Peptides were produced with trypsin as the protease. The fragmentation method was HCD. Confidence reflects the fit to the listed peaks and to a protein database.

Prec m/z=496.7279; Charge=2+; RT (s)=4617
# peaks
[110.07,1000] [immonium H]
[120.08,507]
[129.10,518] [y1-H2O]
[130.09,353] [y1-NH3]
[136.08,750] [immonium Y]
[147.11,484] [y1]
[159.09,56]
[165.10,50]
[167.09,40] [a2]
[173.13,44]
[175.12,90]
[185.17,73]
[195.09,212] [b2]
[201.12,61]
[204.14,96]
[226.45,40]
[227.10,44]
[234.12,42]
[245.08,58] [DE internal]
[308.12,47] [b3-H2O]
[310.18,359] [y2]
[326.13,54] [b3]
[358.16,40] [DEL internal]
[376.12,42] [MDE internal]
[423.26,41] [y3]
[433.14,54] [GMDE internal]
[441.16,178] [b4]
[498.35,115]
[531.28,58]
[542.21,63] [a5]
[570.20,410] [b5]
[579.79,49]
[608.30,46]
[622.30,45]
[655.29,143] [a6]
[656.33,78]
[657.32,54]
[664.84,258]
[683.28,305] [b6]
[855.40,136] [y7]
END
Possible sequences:
#1 HGMDELYK (99%)
Modifications: none
Elemental formula: C43H65N11O14S
Calculated monoisotopic mass: 991.4433 Da
Error: -2.1 ppm
Matched intensity: 75%
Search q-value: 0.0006
Source protein: Green fluorescent protein (GFP, P42212)
Position in protein: 231-238
Precursor neutral mass: 991.441 Da
Order taken from the database: none